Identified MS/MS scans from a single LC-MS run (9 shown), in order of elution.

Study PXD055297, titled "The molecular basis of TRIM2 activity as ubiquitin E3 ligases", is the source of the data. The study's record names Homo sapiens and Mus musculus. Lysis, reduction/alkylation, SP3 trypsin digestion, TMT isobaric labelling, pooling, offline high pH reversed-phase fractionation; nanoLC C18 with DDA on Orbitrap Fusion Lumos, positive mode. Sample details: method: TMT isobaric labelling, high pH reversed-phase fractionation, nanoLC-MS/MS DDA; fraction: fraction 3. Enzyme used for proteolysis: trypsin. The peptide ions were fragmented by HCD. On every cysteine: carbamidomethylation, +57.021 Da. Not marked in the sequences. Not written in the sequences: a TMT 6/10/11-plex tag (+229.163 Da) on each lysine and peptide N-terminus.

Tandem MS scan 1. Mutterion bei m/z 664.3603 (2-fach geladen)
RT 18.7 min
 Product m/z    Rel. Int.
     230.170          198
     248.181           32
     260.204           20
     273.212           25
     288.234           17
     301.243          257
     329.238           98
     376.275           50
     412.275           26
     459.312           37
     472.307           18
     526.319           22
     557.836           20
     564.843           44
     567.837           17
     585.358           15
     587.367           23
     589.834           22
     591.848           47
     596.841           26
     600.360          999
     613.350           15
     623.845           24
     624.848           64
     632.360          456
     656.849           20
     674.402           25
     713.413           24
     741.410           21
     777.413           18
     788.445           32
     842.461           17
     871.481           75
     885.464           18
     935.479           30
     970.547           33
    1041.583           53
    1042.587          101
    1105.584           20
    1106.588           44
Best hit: VM(ox)NSQM(ox)K (90%)
Annotation: 230.170 whole tag, 301.243 a_1, 329.238 b_1, 376.275 y_1, 412.275 b_2-CH4SO, 459.312 y_2-CH4SO, 526.319 b_3-CH4SO, 613.350 b_4-CH4SO, 632.360 parent-CH4SO(2+), 674.402 y_4-CH4SO, 741.410 b_5-CH4SO, 788.445 y_5-CH4SO, 935.479 y_6-CH4SO

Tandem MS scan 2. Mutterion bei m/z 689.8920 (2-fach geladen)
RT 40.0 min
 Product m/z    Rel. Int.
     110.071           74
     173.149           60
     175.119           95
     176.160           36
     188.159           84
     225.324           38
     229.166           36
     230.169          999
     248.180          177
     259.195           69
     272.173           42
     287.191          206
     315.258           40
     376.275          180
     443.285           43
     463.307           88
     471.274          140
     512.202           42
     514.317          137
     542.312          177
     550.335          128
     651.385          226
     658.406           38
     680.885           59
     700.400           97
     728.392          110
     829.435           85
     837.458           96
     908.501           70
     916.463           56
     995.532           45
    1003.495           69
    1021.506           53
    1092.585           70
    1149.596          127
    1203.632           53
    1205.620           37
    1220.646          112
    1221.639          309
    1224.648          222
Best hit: GPSAWTSSK (99%)
Protein's organism: Mus musculus
Annotation: 230.169 whole tag, 259.195 a_1, 287.191 b_1, 376.275 y_1, 443.285 a_3, 463.307 y_2, 471.274 b_3, 514.317 a_4, 542.312 b_4, 550.335 y_3, 651.385 y_4, 680.885 parent-H2O(2+), 700.400 a_5, 728.392 b_5, 829.435 b_6, 837.458 y_5, 908.501 y_6, 916.463 b_7, 995.532 y_7, 1003.495 b_8, 1092.585 y_8

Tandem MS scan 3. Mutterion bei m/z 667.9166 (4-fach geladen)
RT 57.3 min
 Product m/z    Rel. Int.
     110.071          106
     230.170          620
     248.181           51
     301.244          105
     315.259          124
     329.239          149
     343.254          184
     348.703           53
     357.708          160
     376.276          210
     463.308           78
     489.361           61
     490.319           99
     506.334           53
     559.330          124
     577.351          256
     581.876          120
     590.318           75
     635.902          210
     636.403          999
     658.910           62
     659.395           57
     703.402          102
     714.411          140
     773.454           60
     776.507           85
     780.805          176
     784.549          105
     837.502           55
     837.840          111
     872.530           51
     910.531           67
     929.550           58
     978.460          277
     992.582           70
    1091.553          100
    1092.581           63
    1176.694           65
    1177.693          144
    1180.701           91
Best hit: VPIKDEEEEKPVVIK (90%)
Protein's organism: Mus musculus
Annotation: 230.170 whole tag, 301.244 a_1, 329.239 b_1, 376.276 y_1, 489.361 y_2, 506.334 b_5(2+), 780.805 y_14(3+), 784.549 y_5
Probably mixed in: LTDTLVSK (2+), giving 463.308 y_2, 559.330 b_3, 776.507 y_5, 872.530 b_6, 992.582 y_7

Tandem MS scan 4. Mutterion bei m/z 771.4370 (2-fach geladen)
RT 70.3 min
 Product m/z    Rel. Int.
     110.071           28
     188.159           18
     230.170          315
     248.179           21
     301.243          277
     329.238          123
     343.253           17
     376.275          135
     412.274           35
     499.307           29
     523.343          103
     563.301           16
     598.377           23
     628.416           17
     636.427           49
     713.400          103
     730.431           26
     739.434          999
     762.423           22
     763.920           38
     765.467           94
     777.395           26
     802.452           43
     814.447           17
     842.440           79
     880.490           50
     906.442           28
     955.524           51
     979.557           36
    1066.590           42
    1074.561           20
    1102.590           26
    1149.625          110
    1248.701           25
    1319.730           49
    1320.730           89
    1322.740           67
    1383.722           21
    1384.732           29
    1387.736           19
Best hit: VM(ox)SVDEIFK (99%)
Protein's organism: Mus musculus
Annotation: 230.170 whole tag, 301.243 a_1, 329.238 b_1, 376.275 y_1, 412.274 b_2-CH4SO, 499.307 b_3-CH4SO, 523.343 y_2, 563.301 b_3, 598.377 b_4-CH4SO, 636.427 y_3, 713.400 b_5-CH4SO, 739.434 parent-CH4SO(2+), 762.423 parent-H2O(2+), 765.467 y_4, 777.395 b_5, 842.440 b_6-CH4SO, 880.490 y_5, 906.442 b_6, 955.524 b_7-CH4SO, 979.557 y_6, 1066.590 y_7, 1102.590 b_8-CH4SO, 1149.625 y_8-CH4SO

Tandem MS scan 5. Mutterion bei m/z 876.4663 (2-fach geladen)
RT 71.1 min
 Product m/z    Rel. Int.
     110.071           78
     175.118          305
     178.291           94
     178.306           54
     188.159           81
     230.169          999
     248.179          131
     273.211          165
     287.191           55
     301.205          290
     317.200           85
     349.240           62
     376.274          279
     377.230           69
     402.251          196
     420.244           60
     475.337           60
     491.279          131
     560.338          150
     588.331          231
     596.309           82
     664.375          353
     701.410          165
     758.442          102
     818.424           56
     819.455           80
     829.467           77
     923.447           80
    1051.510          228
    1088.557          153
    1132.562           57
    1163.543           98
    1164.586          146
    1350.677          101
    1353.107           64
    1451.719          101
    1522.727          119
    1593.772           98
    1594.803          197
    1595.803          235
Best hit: ATWIGASGDQTFLR (99%)
Annotation: 175.118 y_1, 230.169 whole tag, 273.211 a_1, 301.205 b_1, 402.251 b_2, 560.338 a_3, 588.331 b_3, 664.375 y_5, 701.410 b_4, 758.442 b_5, 818.424 y_7-H2O, 829.467 b_6, 923.447 y_8, 1051.510 y_10, 1088.557 b_9, 1164.586 y_11, 1350.677 y_12, 1451.719 y_13

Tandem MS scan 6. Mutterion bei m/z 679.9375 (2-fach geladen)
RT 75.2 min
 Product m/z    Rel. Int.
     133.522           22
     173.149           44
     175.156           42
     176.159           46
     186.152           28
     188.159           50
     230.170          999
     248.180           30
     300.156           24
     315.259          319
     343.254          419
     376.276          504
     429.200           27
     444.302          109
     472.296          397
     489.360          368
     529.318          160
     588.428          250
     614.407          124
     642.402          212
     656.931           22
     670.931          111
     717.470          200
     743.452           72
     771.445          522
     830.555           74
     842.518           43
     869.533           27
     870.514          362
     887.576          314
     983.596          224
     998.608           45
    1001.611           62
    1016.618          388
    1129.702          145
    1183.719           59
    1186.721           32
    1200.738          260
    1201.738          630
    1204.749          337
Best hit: IEGLEVLK (99%)
Protein's organism: Mus musculus
Annotation: 230.170 whole tag, 300.156 internal EGL, 315.259 a_1, 343.254 b_1, 376.276 y_1, 429.200 internal EGLE, 444.302 a_2, 472.296 b_2, 489.360 y_2, 529.318 b_3, 588.428 y_3, 614.407 a_4, 642.402 b_4, 670.931 parent-H2O(2+), 717.470 y_4, 743.452 a_5, 771.445 b_5, 830.555 y_5, 842.518 a_6, 870.514 b_6, 887.576 y_6, 983.596 b_7, 998.608 y_7-H2O, 1016.618 y_7

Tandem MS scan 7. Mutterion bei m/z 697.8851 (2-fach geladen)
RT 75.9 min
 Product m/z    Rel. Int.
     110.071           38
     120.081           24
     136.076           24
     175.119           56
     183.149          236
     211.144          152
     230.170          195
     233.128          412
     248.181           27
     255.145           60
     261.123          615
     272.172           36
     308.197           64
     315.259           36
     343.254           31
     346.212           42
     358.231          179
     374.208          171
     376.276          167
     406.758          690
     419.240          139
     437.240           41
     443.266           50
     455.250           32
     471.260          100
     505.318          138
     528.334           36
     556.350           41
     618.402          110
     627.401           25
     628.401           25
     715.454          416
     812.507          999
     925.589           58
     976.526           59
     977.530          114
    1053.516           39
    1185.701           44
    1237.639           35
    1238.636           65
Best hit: LGQVSFDFPR (90%)
Protein's organism: Mus musculus
Annotation: 120.081 immonium F, 175.119 y_1, 230.170 whole tag, 255.145 y_2-NH3, 272.172 y_2, 315.259 a_1, 343.254 b_1, 419.240 y_3, 528.334 b_3, 627.401 b_4, 976.526 b_7

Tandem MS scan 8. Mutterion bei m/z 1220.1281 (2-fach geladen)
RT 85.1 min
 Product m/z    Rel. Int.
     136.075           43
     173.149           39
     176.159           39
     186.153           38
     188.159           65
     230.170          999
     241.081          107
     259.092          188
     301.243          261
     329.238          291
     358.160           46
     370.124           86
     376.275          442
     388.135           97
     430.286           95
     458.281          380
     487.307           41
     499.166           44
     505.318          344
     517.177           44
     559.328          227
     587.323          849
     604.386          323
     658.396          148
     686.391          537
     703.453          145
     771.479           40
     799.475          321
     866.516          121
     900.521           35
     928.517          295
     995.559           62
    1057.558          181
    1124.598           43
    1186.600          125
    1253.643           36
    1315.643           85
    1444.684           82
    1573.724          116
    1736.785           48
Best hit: VEEVLEEEEEEYVVEK (99%)
Annotation: 136.075 immonium Y, 230.170 whole tag, 241.081 internal EE-H2O, 259.092 internal EE, 301.243 a_1, 329.238 b_1, 358.160 internal EEV, 370.124 internal EEE-H2O, 376.275 y_1, 388.135 internal EEE, 430.286 a_2, 458.281 b_2, 487.307 y_2-H2O, 505.318 y_2, 517.177 internal EEEE, 559.328 a_3, 587.323 b_3, 604.386 y_3, 658.396 a_4, 686.391 b_4, 703.453 y_4, 771.479 a_5, 799.475 b_5, 866.516 y_5, 900.521 a_6, 928.517 b_6, 995.559 y_6, 1057.558 b_7, 1124.598 y_7, 1186.600 b_8, 1253.643 y_8, 1315.643 b_9, 1444.684 b_10, 1573.724 b_11, 1736.785 b_12

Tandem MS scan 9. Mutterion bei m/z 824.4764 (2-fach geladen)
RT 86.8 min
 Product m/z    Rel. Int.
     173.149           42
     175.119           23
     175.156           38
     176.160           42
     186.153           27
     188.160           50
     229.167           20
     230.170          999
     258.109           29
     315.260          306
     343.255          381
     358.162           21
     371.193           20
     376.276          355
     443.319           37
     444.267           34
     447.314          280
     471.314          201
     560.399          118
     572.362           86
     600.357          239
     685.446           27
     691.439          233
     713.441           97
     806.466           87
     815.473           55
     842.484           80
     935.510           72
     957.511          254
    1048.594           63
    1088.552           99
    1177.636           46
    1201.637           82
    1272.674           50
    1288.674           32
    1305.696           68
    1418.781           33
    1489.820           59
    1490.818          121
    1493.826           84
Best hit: IQELEDMLAK (99%)
Protein's organism: Mus musculus
Annotation: 230.170 whole tag, 258.109 internal QE, 315.260 a_1, 343.255 b_1, 358.162 internal LED, 371.193 internal QEL, 376.276 y_1, 443.319 a_2, 447.314 y_2, 471.314 b_2, 560.399 y_3, 572.362 a_3, 600.357 b_3, 685.446 a_4, 691.439 y_4, 713.441 b_4, 806.466 y_5, 815.473 parent-H2O(2+), 842.484 b_5, 935.510 y_6, 957.511 b_6, 1048.594 y_7, 1088.552 b_7, 1177.636 y_8, 1201.637 b_8, 1272.674 b_9, 1288.674 y_9-NH3, 1305.696 y_9